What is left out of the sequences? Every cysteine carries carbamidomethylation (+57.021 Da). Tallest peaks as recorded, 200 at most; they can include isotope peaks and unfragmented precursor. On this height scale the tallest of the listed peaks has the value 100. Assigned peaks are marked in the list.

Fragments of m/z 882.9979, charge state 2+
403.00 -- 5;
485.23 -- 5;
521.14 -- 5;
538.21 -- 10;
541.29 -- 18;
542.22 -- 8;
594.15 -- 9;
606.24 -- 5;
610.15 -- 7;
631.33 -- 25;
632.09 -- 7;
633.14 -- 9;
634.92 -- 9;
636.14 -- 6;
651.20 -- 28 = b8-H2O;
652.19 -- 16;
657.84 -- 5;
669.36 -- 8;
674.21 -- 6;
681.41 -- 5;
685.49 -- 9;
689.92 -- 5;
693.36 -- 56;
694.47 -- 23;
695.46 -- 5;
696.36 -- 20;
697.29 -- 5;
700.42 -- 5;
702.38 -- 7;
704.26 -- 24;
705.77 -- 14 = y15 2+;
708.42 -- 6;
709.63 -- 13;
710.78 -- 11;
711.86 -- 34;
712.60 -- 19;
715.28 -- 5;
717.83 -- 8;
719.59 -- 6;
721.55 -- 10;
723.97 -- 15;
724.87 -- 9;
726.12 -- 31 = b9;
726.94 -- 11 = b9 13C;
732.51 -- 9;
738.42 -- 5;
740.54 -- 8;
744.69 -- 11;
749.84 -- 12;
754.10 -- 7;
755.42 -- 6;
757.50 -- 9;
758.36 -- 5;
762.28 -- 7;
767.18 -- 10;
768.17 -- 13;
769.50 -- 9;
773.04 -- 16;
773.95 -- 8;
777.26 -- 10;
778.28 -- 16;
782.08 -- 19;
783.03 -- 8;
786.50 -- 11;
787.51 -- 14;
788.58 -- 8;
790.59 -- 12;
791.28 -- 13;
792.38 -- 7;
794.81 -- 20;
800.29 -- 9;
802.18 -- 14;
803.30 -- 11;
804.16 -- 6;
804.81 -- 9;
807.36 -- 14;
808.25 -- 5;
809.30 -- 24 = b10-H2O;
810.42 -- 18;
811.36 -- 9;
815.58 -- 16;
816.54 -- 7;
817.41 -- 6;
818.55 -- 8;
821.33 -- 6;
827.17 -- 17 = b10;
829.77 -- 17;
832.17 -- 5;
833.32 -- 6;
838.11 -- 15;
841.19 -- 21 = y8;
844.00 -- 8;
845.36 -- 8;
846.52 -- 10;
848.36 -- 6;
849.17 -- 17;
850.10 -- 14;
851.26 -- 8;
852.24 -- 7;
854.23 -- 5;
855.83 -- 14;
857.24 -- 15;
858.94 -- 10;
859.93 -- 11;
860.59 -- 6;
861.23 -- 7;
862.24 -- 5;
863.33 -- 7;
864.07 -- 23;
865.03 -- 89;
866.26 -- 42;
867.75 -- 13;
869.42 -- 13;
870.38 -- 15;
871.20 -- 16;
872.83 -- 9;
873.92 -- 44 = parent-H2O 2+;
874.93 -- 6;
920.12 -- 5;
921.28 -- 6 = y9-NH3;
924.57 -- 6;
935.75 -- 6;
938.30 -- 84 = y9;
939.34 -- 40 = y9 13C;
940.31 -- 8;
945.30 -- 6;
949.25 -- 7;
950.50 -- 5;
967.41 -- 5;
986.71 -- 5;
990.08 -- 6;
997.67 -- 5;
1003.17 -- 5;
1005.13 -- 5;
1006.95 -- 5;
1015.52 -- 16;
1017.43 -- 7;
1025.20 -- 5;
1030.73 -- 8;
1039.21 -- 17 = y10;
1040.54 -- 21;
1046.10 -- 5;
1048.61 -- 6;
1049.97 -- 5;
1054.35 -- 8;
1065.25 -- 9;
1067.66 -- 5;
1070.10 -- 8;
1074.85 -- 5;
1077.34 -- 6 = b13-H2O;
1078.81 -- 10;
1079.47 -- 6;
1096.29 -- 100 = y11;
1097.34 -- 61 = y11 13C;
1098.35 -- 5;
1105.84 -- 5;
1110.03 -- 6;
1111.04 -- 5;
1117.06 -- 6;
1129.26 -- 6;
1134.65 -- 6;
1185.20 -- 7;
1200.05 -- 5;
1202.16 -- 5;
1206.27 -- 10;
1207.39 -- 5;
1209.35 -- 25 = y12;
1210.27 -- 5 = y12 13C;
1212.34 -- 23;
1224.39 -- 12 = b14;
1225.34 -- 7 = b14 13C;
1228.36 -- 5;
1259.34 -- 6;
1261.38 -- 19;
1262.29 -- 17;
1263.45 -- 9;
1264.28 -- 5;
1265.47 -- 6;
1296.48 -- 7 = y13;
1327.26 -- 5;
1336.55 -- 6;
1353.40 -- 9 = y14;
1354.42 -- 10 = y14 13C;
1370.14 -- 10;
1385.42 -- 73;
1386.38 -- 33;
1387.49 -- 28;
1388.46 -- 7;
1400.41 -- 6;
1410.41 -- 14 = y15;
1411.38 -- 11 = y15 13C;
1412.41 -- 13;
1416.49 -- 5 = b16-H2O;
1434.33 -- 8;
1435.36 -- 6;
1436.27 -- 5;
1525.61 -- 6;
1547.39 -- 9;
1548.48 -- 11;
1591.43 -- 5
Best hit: IAGLGGSIGTPNGEPLIAK (99%)
Theoretical neutral mass: 1763.9781 Da | Precursor mass error: +1.8 ppm | Backbone bonds with an ion: 9 of 18 | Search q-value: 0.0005 | Protein's organism: Ceratopteris richardii | Observed mass: 1763.981 Da | Residues the ladder does not order: I1-L4, N12-E14, P15-K19

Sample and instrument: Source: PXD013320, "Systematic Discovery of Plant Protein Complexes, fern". Taxonomy: Ceratopteris richardii. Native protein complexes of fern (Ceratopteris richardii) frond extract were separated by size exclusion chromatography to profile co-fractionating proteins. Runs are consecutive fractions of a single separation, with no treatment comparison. Sample details: run type: fraction series; material: frond extract; extract: native extract, size exclusion chromatography. Cleaved with trypsin. These spectra were measured on Orbitrap Fusion. Expect fragment mass errors of up to 0.5 m/z.